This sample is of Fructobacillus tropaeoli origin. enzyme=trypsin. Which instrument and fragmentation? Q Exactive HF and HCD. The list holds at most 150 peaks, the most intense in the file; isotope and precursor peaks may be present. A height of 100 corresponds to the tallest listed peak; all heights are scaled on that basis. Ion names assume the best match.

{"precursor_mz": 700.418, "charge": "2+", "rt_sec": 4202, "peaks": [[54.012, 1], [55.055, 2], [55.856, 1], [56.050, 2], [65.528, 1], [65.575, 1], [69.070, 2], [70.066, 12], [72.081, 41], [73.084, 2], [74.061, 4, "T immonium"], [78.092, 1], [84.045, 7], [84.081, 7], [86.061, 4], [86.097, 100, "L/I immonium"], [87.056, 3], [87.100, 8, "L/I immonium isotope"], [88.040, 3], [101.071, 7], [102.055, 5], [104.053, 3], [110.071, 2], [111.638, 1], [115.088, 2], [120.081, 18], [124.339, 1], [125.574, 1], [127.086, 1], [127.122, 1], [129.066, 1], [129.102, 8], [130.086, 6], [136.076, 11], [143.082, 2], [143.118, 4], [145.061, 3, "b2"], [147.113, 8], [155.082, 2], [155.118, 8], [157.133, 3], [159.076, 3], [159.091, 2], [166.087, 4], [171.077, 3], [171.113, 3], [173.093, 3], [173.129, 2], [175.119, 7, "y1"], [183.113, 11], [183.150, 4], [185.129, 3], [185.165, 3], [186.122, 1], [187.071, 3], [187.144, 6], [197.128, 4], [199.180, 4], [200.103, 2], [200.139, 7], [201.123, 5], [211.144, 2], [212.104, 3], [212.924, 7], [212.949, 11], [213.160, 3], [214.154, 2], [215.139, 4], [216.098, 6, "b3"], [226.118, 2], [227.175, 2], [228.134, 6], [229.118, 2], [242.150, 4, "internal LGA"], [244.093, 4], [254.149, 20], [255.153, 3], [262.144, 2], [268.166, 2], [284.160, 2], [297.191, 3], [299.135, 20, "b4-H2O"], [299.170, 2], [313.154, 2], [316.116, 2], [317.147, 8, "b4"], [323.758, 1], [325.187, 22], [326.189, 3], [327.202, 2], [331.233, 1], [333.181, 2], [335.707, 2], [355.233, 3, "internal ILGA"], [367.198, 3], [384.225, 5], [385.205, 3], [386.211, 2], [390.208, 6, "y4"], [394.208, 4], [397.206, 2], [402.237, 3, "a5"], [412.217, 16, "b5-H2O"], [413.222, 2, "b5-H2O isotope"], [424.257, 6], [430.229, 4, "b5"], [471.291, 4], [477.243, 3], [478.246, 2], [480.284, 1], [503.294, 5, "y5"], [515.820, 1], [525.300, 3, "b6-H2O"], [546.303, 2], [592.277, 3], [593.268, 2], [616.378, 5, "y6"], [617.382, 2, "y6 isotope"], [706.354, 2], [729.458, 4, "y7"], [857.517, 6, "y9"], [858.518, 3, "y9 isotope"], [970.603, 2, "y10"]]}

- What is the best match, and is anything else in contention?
  SGATILGAIILGASR 0.99